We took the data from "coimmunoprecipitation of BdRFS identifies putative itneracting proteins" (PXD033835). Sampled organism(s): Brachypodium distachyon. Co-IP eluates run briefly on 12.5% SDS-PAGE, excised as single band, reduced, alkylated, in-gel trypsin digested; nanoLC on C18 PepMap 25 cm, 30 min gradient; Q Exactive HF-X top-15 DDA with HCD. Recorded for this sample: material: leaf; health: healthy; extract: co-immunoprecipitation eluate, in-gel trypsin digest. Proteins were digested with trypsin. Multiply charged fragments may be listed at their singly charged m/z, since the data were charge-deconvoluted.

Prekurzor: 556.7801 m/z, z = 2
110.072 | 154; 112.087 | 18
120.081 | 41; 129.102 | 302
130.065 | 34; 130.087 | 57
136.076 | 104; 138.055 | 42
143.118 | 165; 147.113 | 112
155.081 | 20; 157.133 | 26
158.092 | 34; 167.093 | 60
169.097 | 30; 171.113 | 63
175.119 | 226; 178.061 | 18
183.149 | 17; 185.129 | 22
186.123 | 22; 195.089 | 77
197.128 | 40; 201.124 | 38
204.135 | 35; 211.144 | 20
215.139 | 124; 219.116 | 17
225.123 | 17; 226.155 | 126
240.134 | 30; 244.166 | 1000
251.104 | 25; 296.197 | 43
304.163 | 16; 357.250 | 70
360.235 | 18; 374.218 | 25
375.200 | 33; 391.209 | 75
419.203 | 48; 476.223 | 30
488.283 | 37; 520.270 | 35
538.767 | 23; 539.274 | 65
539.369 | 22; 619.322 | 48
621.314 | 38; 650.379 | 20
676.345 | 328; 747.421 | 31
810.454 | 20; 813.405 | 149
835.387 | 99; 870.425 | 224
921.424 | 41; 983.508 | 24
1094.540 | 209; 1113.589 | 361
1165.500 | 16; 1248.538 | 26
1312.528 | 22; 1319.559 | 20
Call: EIGHGMLAER
Assignment confidence: 0.99
Calculated monoisotopic mass: 1111.5444 Da | Error: +1.1 ppm | Intensity explained: 28% | Bond coverage: 9 of 9 | Source protein: polyribonucleotide nucleotidyltransferase (LOC100824934, I1H3D7) | Location: 532-541 | Species: Brachypodium distachyon
What each peak is:
- y6, 676.345
- y1, 175.119
- y8, 870.425
- Imm-H, 110.072
- y7, 813.405
- a2, 215.139
- y5, 619.322
- b4-H2O, 419.203
- y4, 488.283
- y1-NH3, 158.092
- y3, 375.200
- b5-H2O, 476.223
- y9, 983.508
- Imm-R-NH3, 112.087
- b2-H2O, 225.123
- y2, 304.163